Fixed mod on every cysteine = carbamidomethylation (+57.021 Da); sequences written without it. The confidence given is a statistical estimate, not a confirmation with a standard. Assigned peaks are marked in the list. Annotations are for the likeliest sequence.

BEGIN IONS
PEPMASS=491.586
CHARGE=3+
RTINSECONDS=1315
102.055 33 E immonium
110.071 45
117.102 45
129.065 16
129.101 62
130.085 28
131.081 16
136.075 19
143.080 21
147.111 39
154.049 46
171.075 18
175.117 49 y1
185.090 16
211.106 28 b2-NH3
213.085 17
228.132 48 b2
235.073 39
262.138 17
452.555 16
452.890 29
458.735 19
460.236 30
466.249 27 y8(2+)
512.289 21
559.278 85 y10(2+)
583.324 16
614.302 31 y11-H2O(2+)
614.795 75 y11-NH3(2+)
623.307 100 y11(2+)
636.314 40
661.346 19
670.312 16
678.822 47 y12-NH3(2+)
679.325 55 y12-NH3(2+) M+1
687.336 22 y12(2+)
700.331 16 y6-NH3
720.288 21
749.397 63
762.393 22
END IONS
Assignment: VQQGETIEEGARR
Est. probability: 0.90
Mods: none
Formula: C59H101N21O23
Monoisotopic mass: 1471.7379 Da
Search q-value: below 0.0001
Organism: Sparus aurata
Neutral mass: 1471.736 Da
Residues whose order the peaks leave open: G4-E5, T6-R12

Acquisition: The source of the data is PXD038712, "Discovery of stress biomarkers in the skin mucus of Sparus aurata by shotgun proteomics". Sample origin: Sparus aurata. Sample conditions: material: skin mucus; treatment: hypoxia. Proteolysis: trypsin. Recorded on Q Exactive.